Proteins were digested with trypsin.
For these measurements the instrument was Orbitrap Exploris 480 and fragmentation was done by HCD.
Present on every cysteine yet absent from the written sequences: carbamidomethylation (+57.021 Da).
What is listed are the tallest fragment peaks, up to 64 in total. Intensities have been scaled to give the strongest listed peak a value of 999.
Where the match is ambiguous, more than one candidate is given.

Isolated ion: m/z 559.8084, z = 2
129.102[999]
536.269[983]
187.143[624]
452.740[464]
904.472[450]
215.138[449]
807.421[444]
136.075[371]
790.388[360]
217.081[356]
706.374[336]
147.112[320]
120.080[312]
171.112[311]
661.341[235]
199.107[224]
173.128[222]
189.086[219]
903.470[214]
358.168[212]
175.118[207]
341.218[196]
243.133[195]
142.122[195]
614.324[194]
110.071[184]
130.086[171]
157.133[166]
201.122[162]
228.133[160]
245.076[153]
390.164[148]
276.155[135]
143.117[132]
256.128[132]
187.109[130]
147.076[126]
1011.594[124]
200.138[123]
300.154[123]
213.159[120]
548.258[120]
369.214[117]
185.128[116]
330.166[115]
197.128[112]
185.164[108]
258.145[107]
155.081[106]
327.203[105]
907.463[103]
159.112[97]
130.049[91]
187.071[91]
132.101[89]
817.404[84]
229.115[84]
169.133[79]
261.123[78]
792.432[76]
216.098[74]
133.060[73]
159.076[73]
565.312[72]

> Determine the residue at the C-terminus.
K (lysine).

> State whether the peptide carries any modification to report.
No modification to report.

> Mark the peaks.
y1 +K at 147.112 | y2 +E at 276.155 | y4 +PY at 536.269 | y6 +GI at 706.374 | y7 +T at 807.421 | y8 +P at 904.472 | y8^2+ at 452.740 | b2 +IT at 215.138 | y1-18 at 129.102 | y1-17 at 130.086 | y2-18 at 258.145 | y7-17 at 790.388 | b2-18 at 197.128 | a2 at 187.143 | PTG internal at 256.128 | TPT internal at 300.154 | PTGI internal at 369.214 | PYE internal at 390.164 | immonium Y at 136.075

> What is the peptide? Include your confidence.
ITPTGIPYEK, probability 0.99

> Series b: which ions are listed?
b2.

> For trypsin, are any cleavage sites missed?
No missed sites.